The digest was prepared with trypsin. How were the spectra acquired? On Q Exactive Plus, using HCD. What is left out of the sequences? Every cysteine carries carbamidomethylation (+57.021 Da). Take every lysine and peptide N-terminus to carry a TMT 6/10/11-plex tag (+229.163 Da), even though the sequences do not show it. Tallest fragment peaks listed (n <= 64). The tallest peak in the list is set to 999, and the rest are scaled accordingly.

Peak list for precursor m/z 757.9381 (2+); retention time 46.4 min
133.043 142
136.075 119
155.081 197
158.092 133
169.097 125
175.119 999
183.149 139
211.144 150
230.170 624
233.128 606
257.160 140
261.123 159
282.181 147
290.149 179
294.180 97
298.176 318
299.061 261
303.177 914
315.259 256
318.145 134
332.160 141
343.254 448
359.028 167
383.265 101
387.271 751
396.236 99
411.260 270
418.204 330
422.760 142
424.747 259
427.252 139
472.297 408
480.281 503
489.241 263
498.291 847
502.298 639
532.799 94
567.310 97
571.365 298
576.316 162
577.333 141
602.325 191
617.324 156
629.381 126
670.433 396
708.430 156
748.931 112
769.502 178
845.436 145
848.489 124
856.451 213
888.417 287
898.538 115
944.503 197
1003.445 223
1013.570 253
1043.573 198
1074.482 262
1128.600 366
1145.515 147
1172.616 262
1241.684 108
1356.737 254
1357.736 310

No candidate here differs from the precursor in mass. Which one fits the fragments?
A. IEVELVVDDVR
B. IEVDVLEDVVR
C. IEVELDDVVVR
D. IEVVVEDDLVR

IEVVVEDDLVR, listed as D. How many b and y ions does each candidate match? 8 for A, 10 for B, 9 for C and 17 for D.

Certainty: 99%
Peaks accounted for: [(175.12, "y1"), (387.27, "y3"), (502.30, "y4"), (230.17, "whole tag"), (343.25, "b1"), (472.30, "b2"), (670.43, "b4"), (1128.60, "b8"), (571.37, "b3"), (1172.62, "y10"), (315.26, "a1"), (1013.57, "b7"), (1043.57, "y9"), (944.50, "y8"), (769.50, "b5"), (617.32, "y5"), (845.44, "y7"), (257.16, "y2-NH3"), (427.25, "internal EVVV"), (158.09, "y1-NH3"), (898.54, "b6"), (748.93, "parent-H2O++"), (1241.68, "b9")]